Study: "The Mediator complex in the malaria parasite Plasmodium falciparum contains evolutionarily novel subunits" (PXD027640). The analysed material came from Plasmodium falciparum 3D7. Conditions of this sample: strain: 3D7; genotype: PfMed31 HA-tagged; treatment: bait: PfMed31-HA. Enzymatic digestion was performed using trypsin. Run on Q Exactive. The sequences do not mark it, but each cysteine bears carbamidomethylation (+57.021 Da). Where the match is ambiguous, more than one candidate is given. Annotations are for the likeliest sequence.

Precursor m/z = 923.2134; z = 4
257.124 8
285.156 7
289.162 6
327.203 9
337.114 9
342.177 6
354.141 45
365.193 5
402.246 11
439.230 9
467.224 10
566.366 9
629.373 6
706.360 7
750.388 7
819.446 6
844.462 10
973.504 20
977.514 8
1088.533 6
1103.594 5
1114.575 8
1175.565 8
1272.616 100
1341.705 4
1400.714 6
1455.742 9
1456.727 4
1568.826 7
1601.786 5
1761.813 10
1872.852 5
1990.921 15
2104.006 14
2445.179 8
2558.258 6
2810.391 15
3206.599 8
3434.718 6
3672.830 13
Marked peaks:
289.162	y2 +NR
402.246	y3 +I
629.373	y5 +NI
844.462	y7 +SQ
973.504	y8 +E
1088.533	y9 +D
1175.565	y10 +S
1272.616	y11 +P
1400.714	y12 +K
1601.786	y14 +SN
1761.813	y15 +C
1990.921	y17 +TQ
2104.006	y18 +I
2445.179	y21 +NNI
2558.258	y22 +L
3206.599	y28
257.124	b2 +QQ
1872.852	y16-NH3
354.141	b3-NH3
467.224	b4-NH3
750.388	b7-H2O
977.514	b9-H2O
1114.575	b10-H2O
1341.705	b12-H2O
1455.742	b13-H2O
1456.727	b13-NH3
1568.826	b14-H2O
285.156	NLG internal
342.177	LNN internal
365.193	INH internal
Proposed sequence: QQNLGNIINHLNNIITQCSNKPSDESQNIINR [0.99]
PTMs: only the fixed ones | Chemical formula: C152H253N51O54S | Theoretical neutral mass: 3688.8340 Da | Backbone bonds with an ion: 17 of 31 | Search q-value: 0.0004 | From protein: Heat shock protein 110 (PF3D7_0708800, Q8IC01) | Position in protein: 727-758 | Taxon: Plasmodium falciparum | Neutral mass: 3688.824 Da